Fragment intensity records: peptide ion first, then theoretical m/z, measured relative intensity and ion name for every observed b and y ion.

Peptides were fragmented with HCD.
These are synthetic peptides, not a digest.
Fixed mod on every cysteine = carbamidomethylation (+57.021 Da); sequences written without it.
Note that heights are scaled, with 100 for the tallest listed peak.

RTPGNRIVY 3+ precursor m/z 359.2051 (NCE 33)
182.081   32 y1 / 258.156   14 b2 / 332.692   4 y5 2+ / 341.691   100 b6 2+ / 398.233   17 b7 2+ / 412.230   3 b4 /
447.767   4 b8 2+ / 460.253   2 y8 2+ / 526.273   9 b5 / 550.335   2 y4 / 664.378   2 y5

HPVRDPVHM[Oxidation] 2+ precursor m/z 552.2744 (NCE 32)
166.053   100 y1 / 303.112   48 y2 / 435.219   23 y7 2+ / 469.751   58 b8 2+ / 483.745   51 y8 2+ / 499.233   33 y4 /
605.315   39 b5 / 801.437   82 b7 / 869.430   39 y7 / 966.483   66 y8

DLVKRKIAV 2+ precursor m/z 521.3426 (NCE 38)
118.086   14 y1 / 189.123   22 y2 / 229.118   64 b2 / 302.207   1 y3 / 328.187   3 b3 / 357.753   19 y6 2+ /
370.742   12 b6 2+ / 407.287   30 y7 2+ / 427.285   21 b7 2+ / 430.302   5 y4 / 462.803   29 b8 2+ / 463.829   21 y8 2+ /
586.404   26 y5 / 612.383   7 b5 / 714.498   100 y6 / 740.478   23 b6 / 813.567   74 y7 / 853.562   8 b7 /
924.599   3 b8 / 926.651   1 y8

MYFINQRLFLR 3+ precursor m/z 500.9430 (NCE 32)
175.119   8 y1 / 288.203   1 y2 / 295.111   5 b2 / 352.732   1 y5 2+ / 416.761   1 y6 2+ / 435.271   1 y3 /
442.180   1 b3 / 473.783   7 y7 2+ / 530.325   19 y8 2+ / 548.355   2 y4 / 603.859   100 y9 2+ / 685.391   64 y10 2+ /
946.558   1 y7

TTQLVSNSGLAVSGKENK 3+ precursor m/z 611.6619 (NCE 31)
131.081   8 y2 2+ / 147.113   55 y1 / 203.103   29 b2 / 261.156   14 y2 / 331.161   31 b3 / 444.245   17 b4 /
602.320   65 y12 2+ / 645.836   98 y13 2+ / 662.347   48 y6 / 695.370   100 y14 2+ / 751.912   68 y15 2+ / 761.415   31 y7 /
815.942   31 y16 2+ / 832.452   53 y8 / 1002.558   19 y10

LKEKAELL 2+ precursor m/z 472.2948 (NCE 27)
132.102   39 y1 / 242.186   24 b2 / 245.186   22 y2 / 250.166   1 b4 2+ / 285.684   1 b5 2+ / 350.205   9 b6 2+ /
371.229   8 b3 / 374.229   1 y3 / 406.747   70 b7 2+ / 415.753   60 y7 2+ / 445.266   3 y4 / 499.324   5 b4 /
570.361   4 b5 / 573.361   11 y5 / 699.404   39 b6 / 702.403   100 y6 / 812.488   42 b7 / 830.498   23 y7

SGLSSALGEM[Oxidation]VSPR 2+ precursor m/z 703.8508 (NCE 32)
145.061   5 b2 / 175.119   5 y1 / 258.145   27 b3 / 272.172   25 y2 / 345.177   14 b4 / 359.204   27 y3 /
396.189   6 y7 2+ / 432.209   3 b5 / 452.731   4 y8 2+ / 458.272   9 y4 / 488.250   1 y9 2+ / 503.246   12 b6 /
531.766   1 y10 2+ / 575.282   1 y11 2+ / 605.308   12 y5 / 616.330   4 b7 / 673.352   1 b8 / 734.350   13 y6 /
791.372   100 y7 / 802.394   1 b9 / 904.456   52 y8 / 949.430   1 b10 / 975.493   26 y9 / 1048.498   1 b11 /
1062.525   26 y10 / 1149.557   25 y11

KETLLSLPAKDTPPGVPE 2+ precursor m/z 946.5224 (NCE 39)
148.060   4 y1 / 245.113   100 y2 / 258.145   13 b2 / 344.182   5 y3 / 359.193   6 b3 / 472.277   7 b4 /
498.256   4 y5 / 585.361   6 b5 / 595.309   21 y6 / 672.393   5 b6 / 696.356   1 y7 / 785.477   7 b7 /
882.529   1 b8 / 953.567   1 b9 / 1107.568   1 y11 / 1196.688   1 b11

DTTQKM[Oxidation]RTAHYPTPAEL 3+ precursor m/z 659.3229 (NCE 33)
132.102   87 y1 / 217.082   20 b2 / 261.145   9 y2 / 332.182   2 y3 / 429.234   26 y4 / 530.282   5 y5 /
574.283   4 b5 / 593.785   51 b10 2+ / 628.325   4 y11 2+ / 675.317   100 b11 2+ / 723.843   10 b12 2+ / 774.367   49 b13 2+ /
858.412   32 b15 2+ / 877.420   6 b7 / 922.933   15 b16 2+ / 1186.563   8 b10 / 1349.627   4 b11